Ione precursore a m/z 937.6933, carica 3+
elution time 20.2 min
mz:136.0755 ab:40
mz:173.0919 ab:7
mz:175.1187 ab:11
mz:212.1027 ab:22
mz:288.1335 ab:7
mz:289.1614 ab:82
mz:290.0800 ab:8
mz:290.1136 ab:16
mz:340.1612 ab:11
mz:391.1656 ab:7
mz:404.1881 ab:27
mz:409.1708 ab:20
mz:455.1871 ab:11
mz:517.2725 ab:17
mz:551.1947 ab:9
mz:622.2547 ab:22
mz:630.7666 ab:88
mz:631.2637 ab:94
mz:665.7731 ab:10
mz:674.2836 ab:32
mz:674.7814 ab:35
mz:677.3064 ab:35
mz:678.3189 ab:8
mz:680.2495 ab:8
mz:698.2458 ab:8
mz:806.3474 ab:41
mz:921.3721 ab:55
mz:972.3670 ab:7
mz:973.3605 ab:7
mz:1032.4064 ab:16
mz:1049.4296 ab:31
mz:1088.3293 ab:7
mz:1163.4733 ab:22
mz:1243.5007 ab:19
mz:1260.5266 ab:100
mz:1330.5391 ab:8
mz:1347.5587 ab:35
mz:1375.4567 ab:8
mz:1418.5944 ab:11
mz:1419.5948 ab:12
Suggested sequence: GSYTC[Carbamidomethyl]EC[Carbamidomethyl]N[Deamidated]DGFTASPNQDEC[Carbamidomethyl]LDNR
How sure: 85%
Lower-ranked matches: GSYTC[Carbamidomethyl]EC[Carbamidomethyl]NDGFTASPNQDEC[Carbamidomethyl]LDNR selected as M+1 - 10%
A deamidated peptide is hard to tell from a heavier isotope of the unmodified one.
Formula: C110H163N33O48S3 | Calculated mass: 2810.0490 Da | Error: +3.2 ppm | Explained intensity: 96% | Backbone bonds with an ion: 15 of 23 | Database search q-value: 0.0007 | Protein: Fibrillin-1 (FBN1, P35555) | Location: 2312-2335 | Taxon: Homo sapiens | Residues the ladder does not order: G1-T4, C5-E6, C7-D9, G10-T12
Peak identities for the leading candidate: y1 = 175.1187, y2 = 289.1614, y3 = 404.1881, y4 = 517.2725, y5 = 677.3064, y6 = 806.3474, y7 = 921.3721, y8 = 1049.4296, y9 = 1163.4733, y10 = 1260.5266, y10²⁺ = 630.7666, y11 = 1347.5587, y11²⁺ = 674.2836, y12 = 1418.5944, b4 = 409.1708, b6 = 698.2458, b9 = 1088.3293, y8-NH3 = 1032.4064, y10-NH3 = 1243.5007, y10-NH3²⁺ = 622.2547, y11-NH3 = 1330.5391, y11-NH3²⁺ = 665.7731, b3-H2O = 290.1136, b5-H2O = 551.1947, b12-H2O = 1375.4567, int TA = 173.0919, int PN = 212.1027, int C[Carbamidomethyl]E = 290.0800, int PNQ = 340.1612, int PNQD = 455.1871, imm. Y = 136.0755, y10²⁺ iso1 = 631.2637, y11²⁺ iso1 = 674.7814, y12 iso1 = 1419.5948

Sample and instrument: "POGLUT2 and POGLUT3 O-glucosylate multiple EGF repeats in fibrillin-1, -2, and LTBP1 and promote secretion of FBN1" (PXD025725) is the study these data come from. The sample originates from Homo sapiens. Recorded for this sample: strain: HEK293T; material: recombinant protein purified from conditioned medium; genotype: POGLUT2 and POGLUT3 double knockout; protein: FBN1 C-terminal fragment. Digestion: trypsin. Peptides were fragmented with HCD and the spectra were recorded on Q Exactive.